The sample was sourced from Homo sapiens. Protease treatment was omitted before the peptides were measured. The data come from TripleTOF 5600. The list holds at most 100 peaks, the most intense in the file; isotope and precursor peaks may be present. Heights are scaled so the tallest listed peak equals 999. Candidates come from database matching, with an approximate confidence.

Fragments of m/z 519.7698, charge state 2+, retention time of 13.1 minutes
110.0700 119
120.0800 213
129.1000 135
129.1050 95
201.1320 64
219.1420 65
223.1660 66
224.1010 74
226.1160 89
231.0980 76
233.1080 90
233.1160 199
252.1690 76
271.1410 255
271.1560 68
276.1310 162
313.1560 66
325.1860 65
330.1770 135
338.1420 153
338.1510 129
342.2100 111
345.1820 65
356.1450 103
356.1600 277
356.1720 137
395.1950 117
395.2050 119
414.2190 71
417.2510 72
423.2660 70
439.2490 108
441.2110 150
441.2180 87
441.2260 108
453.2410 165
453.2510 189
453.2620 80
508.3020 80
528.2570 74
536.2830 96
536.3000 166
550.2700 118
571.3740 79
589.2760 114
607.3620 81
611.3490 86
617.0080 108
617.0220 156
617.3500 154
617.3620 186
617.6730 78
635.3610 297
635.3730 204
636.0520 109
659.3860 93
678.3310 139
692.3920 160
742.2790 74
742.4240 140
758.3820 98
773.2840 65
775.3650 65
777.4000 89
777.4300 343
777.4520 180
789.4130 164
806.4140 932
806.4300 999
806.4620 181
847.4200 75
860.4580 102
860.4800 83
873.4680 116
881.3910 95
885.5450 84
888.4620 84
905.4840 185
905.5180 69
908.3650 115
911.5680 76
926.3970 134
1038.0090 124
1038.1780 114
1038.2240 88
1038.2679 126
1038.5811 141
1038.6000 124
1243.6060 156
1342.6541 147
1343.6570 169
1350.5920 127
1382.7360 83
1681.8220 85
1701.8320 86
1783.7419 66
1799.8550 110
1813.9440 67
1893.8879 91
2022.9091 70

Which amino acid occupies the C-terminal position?
Aspartate, symbol D.

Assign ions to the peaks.
233.12 → y(2) +VD
276.13 → b(2) +M(ox)K
536.28 → b(4) +IF
635.36 → b(5) +V
692.39 → b(6) +G
806.43 → b(7) +N
905.48 → b(8) +V
453.25 → b(8)++
873.47 → y(8)-H2O
617.35 → b(5)-H2O
742.42 → b(7)-CH4SO
789.41 → b(7)-NH3
395.21 → b(7)-NH3++
888.46 → b(8)-NH3
508.30 → a(4)
607.36 → a(5)
271.14 → internal VGN
417.25 → internal IFVG
120.08 → imm(F)

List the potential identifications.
{"M(ox)KIFVGNVD": "secure"}

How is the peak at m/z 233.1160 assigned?
The peak at m/z 233.1160 is y(2): the last 2 residues (VD), charge 1+.

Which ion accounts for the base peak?
The peak at m/z 806.4300 is the ion b(7), which here means the first 7 residues (MKIFVGN), charge 1+.

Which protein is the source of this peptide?
RNA-binding protein 14 (RBM14, Q96PK6), residues 1 to 9.

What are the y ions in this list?
y2.